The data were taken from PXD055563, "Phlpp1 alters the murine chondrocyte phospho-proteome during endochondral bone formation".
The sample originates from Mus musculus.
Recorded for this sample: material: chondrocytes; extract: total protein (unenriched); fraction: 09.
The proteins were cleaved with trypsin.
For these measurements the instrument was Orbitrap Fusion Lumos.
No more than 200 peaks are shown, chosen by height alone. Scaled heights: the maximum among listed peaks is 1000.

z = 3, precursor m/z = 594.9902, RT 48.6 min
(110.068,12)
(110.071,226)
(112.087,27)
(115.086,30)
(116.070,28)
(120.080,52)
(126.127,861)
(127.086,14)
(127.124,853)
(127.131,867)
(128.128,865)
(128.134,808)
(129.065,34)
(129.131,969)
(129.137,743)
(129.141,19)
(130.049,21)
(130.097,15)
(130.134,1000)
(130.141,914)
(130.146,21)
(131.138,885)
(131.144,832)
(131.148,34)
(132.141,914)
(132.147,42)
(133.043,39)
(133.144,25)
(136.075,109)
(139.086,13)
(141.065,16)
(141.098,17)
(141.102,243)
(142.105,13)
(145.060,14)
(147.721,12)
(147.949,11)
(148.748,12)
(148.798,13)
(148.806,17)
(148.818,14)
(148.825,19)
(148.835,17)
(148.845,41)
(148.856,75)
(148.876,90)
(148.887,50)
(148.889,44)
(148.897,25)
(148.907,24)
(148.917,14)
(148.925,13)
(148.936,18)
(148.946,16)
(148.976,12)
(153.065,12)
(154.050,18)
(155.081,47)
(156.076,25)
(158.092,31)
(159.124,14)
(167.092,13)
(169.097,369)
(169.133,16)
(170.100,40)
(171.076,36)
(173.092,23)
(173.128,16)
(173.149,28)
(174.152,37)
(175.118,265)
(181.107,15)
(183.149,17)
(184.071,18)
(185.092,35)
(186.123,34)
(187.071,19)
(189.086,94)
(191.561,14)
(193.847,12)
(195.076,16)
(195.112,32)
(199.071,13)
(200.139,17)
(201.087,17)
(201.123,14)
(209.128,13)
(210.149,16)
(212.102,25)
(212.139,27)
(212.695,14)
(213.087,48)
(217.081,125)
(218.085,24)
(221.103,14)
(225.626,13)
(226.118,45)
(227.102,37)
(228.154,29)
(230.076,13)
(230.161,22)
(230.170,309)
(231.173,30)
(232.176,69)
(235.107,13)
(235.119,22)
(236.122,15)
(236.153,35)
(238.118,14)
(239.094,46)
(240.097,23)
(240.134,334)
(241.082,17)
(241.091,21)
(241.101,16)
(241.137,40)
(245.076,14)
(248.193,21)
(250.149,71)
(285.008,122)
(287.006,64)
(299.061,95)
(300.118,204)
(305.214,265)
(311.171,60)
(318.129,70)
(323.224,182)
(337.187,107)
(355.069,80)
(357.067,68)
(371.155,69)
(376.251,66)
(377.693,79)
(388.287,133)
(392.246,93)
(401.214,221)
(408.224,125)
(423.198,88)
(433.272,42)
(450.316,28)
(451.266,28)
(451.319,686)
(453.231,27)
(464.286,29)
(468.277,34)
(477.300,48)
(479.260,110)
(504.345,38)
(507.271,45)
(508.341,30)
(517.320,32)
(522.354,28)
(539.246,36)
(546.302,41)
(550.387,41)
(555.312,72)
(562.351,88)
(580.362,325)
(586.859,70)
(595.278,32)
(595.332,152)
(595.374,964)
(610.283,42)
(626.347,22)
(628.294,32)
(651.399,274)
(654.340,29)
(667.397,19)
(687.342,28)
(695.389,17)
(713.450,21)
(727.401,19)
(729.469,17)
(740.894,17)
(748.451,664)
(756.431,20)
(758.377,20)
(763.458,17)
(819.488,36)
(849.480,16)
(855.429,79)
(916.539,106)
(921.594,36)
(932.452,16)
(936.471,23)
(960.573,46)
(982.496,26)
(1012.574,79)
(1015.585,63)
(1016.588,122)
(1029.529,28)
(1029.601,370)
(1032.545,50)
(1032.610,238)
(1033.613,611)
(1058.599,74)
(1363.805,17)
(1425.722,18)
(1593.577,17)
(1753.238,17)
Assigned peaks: 130.134 = reporter | 129.131 = reporter | 132.141 = reporter | 130.141 = reporter | 131.138 = reporter | 127.131 = reporter | 128.128 = reporter | 126.127 = reporter | 127.124 = reporter | 131.144 = reporter | 128.134 = reporter | 129.137 = reporter | 451.319 = y1 | 748.451 = y4 | 240.134 = internal APA | 580.362 = y2 | 651.399 = y3 | 305.214 = cleaved tag | 300.118 = b3-H2O | 217.081 = b2 | 408.224 = internal PAAPA | 479.260 = internal PAAPAA | 337.187 = internal PAAP | 916.539 = y6 | 189.086 = a2 | 562.351 = y2-H2O | 318.129 = b3 | 371.155 = b4-H2O | 311.171 = internal APAA | 132.147 = reporter | 610.283 = b7-H2O | 539.246 = b6-H2O | 819.488 = y5 | 131.148 = reporter | 628.294 = b7 | 133.144 = reporter | 218.085 = b2 isotope | 130.146 = reporter | 129.141 = reporter | 199.071 = b2-H2O
Assignment: SETAPAAPAAPAPAEK(+304.21)
Confidence in the match: secure
Molecular formula: C72[13C]7H128N18[15N]2O26; Mass error: +0.2 ppm; Share of listed intensity explained: 62%; Protein's organism: Mus musculus; Neutral mass: 1781.949 Da; Stretches of unproven order: S1-E2, A4-A7, P8-A10